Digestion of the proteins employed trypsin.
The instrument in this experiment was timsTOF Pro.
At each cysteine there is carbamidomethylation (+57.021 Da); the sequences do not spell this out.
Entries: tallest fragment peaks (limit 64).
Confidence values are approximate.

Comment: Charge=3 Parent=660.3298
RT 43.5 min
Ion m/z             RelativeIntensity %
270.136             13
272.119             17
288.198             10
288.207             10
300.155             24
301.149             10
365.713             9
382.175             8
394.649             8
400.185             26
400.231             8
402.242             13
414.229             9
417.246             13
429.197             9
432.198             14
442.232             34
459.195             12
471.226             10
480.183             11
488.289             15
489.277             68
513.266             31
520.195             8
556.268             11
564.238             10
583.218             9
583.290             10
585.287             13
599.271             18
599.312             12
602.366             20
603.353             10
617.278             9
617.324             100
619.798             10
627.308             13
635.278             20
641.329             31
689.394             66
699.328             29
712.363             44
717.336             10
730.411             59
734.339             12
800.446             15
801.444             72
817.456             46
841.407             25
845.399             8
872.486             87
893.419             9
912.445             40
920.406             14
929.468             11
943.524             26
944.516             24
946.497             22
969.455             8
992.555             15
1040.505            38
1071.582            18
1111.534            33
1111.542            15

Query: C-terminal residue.
Residue: arginine (R).

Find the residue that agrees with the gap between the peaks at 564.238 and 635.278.
The observed gap, 71.040, agrees with the residue mass of alanine (A), 71.037.

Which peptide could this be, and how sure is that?
QSFNSAVEGLEQSISGVAR (99%)

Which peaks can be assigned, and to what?
300.155	int(AVE)
400.231	y8-H2O++
402.242	y4
429.197	int(EGLE)
459.195	b4-H2O
489.277	y5
564.238	b5
602.366	y6
617.278	b6-H2O
635.278	b6
689.394	y7
734.339	b7
817.456	y8
920.406	b9
929.468	y9-NH3
946.497	y9

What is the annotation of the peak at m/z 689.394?
The signal at m/z 689.394 corresponds to y7, namely the last 7 residues (SISGVAR), charge 1+.